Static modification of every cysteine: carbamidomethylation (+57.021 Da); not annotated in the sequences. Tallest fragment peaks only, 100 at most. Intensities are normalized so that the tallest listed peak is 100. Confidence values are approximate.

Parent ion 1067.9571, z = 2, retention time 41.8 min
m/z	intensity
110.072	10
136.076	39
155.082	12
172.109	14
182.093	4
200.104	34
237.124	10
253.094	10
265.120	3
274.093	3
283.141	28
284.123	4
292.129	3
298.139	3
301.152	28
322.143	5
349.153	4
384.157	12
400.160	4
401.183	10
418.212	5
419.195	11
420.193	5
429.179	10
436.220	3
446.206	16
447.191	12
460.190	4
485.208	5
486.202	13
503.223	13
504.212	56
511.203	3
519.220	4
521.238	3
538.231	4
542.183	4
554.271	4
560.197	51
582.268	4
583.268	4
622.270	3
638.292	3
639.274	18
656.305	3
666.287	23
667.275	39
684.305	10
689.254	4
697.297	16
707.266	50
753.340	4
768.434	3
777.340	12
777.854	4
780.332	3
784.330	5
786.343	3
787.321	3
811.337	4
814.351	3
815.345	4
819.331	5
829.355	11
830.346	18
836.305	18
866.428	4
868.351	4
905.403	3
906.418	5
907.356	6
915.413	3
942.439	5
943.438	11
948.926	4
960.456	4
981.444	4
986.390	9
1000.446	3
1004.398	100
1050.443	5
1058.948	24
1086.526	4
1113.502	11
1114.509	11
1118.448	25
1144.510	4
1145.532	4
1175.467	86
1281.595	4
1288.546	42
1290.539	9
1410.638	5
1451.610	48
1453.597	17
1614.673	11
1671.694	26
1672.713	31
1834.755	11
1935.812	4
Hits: {"QATYGYYLGNPAEFHDSSD": "99%"}
Molecular formula: C95H127N23O34
Calculated monoisotopic mass: 2133.8916 Da
Bond coverage: 13 of 18
Source protein: Reticulocalbin-1 (RCN1, Q15293)
Position in protein: 142-160
Taxon: Homo sapiens
Ions assigned: H immonium 110.072, Y immonium 136.076, a2 172.109, b2-H2O 182.093, b2 200.104, TY-CO internal 237.124, HD internal 253.094, TY internal 265.120, b3-H2O 283.141, b3-NH3 284.123, PAE internal 298.139, b3 301.152, TYG internal 322.143, YGY internal 384.157, FHD internal 400.160, b4-H2O 446.206, b4-NH3 447.191, TYGY internal 485.208, b5-H2O 503.223, b5-NH3 504.212, b5 521.238, y5-H2O 542.183, y5 560.197, PAEFH internal 582.268, a6 656.305, b6-H2O 666.287, b6-NH3 667.275, b6 684.305, y6-H2O 689.254, PAEFHD internal 697.297, y6 707.266, b7-H2O 829.355, b7-NH3 830.346, y7 836.305, b16-H2O++ 905.403, y8 907.356, b8-H2O 942.439, b8-NH3 943.438, b17-H2O++ 948.926, b8 960.456, y9-H2O 986.390, b9-NH3 1000.446, y9 1004.398, precursor-H2O++ 1058.948, b10-H2O 1113.502, b10-H2O isotope 1114.509, y10 1118.448, y11 1175.467, b12-H2O 1281.595, y12 1288.546, b13-H2O 1410.638, y13 1451.610, y14 1614.673, y15 1671.694, y16 1834.755, y17 1935.812

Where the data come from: The sample under study is from Homo sapiens. Acquired with HCD fragmentation.